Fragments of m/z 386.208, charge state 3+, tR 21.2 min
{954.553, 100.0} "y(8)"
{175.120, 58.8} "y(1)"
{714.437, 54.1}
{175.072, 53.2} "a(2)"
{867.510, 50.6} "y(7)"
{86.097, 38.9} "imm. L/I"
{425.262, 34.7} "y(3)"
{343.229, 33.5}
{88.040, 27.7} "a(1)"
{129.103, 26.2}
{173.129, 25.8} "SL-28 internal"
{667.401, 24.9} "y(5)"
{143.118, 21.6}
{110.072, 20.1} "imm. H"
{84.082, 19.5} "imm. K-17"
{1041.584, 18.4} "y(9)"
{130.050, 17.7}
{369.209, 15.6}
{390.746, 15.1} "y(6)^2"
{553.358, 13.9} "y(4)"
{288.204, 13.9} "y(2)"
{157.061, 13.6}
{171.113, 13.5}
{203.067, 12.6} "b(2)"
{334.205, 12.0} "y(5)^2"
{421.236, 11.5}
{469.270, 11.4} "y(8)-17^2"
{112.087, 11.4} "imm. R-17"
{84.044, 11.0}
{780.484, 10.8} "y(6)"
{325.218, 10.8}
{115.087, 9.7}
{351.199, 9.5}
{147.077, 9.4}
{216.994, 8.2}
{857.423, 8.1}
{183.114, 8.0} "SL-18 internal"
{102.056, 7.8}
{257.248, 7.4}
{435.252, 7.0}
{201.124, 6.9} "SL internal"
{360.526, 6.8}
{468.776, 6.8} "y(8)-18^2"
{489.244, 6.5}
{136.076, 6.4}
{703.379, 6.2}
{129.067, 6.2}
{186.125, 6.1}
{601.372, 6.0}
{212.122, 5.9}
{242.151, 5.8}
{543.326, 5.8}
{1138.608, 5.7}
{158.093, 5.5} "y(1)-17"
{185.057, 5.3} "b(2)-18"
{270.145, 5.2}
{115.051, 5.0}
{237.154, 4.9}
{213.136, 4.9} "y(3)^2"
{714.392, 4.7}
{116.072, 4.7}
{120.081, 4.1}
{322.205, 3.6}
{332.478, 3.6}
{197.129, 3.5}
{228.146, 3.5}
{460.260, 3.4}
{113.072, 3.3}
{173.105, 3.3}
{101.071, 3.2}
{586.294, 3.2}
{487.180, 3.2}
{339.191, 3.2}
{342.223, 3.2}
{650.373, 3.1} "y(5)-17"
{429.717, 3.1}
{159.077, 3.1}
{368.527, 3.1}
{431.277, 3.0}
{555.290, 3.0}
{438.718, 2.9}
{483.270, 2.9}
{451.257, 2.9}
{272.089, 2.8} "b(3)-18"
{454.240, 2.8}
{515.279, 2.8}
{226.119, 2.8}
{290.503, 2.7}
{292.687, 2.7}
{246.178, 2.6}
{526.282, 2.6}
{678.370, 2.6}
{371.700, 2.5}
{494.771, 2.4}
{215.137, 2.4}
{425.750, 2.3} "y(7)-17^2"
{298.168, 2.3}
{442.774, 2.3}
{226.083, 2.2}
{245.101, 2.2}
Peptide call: DSSSLNKHLR 0.99
Mods: none | Molecular formula: C47H81N17O17 | Monoisotopic mass: 1155.5996 Da | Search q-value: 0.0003 | Order not fixed by the main ion series: none

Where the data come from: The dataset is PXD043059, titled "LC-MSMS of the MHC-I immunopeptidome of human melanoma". This one is from Homo sapiens. A protease was not used on the sample before the peptides were measured. What were the spectra measured on? orbitrap.